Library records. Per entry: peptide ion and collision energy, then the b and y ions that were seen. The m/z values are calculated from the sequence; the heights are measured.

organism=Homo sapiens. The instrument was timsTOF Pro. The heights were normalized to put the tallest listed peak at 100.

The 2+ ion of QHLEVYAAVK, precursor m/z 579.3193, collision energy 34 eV
266.125 61 b2
379.209 53 b3
388.255 66 y4
607.320 31 b5
650.387 14 y6
779.430 44 y7
841.420 37 b7
892.514 100 y8
912.457 25 b8

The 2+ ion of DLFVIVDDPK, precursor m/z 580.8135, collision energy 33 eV
244.166 52 y2
376.187 34 b3
474.219 54 y4
573.288 28 y5
588.339 33 b5
686.372 100 y6
785.440 49 y7
932.509 42 y8

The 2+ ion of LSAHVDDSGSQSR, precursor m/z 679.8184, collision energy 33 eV
409.219 63 b4
508.288 44 b5
621.295 18 y6
736.322 73 y7
738.342 85 b7
851.349 100 y8
950.417 82 y9
1087.476 54 y10

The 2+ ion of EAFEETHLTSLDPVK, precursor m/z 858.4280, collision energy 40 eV
343.234 83 y3
348.155 90 b3
477.198 99 b4
571.345 84 y5
606.241 86 b5
658.377 48 y6
759.425 100 y7
844.347 58 b7
872.509 71 y8
957.431 63 b8
1009.568 63 y9
1058.479 30 b9
1110.615 64 y10
1145.511 39 b10
1239.658 9 y11
1373.622 92 b12

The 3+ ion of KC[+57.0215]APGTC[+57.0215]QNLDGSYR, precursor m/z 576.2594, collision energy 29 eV
360.170 91 b3
388.165 57 b7++
425.214 50 y3
482.236 81 y4
514.244 66 b5
597.263 76 y5
615.292 45 b6
684.304 81 y12++
710.347 72 y6
719.823 100 y13++
775.323 29 b7
824.390 41 y7
952.448 51 y8
1017.424 71 b9

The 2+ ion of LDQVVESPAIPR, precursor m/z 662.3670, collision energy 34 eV
272.172 35 y2
357.177 37 b3
456.245 28 b4
553.346 63 y5
555.314 59 b5
640.378 70 y6
684.356 34 b6
769.420 100 y7
868.489 44 y8
967.557 20 y9
1095.616 18 y10

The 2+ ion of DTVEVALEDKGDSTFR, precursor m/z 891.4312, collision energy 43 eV
445.193 74 b4
510.267 100 y4
544.261 62 b5
615.298 68 b6
625.294 34 y5
682.315 54 y6
728.383 65 b7
810.410 55 y7
925.437 65 y8
972.452 50 b9
1054.480 56 y9
1238.601 33 y11
1272.595 53 b12
1337.670 34 y12